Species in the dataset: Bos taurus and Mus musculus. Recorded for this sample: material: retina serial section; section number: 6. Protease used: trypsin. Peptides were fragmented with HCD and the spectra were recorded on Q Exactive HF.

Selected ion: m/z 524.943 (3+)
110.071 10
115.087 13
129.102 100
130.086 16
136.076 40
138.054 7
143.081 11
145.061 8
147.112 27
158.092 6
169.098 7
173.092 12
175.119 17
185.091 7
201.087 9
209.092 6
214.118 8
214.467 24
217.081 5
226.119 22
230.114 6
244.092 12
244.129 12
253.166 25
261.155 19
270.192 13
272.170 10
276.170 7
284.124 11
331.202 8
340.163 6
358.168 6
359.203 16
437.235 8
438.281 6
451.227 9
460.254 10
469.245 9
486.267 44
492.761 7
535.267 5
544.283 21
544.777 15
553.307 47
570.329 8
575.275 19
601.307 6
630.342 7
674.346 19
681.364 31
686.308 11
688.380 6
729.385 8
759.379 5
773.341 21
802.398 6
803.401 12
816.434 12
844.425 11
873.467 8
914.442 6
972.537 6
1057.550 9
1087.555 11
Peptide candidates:
1. IRPADQYKDPQNK (very high)
Modifications: none
Matched intensity: 59%
Neutral mass: 1571.807 Da
Peptide ends: one end was not made by the enzyme
Residues whose order the peaks leave open: I1-R2, P3-A4, P10-Q11
Fragment matches:
129.102  y1-H2O
130.086  y1-NH3
136.076  Y immonium
147.112  y1
169.098  int PA
175.119  b3-H2O^2
226.119  int PQ
244.092  int DQ
244.129  y2-NH3
253.166  b2-NH3
261.155  y2
270.192  b2
284.124  int PAD
340.163  int PQN
438.281  b4
469.245  y4-NH3
486.267  y4
535.267  b9-H2O^2
544.283  b9^2
553.307  b5
681.364  b6
729.385  y6
816.434  a7
844.425  b7
972.537  b8
1087.555  b9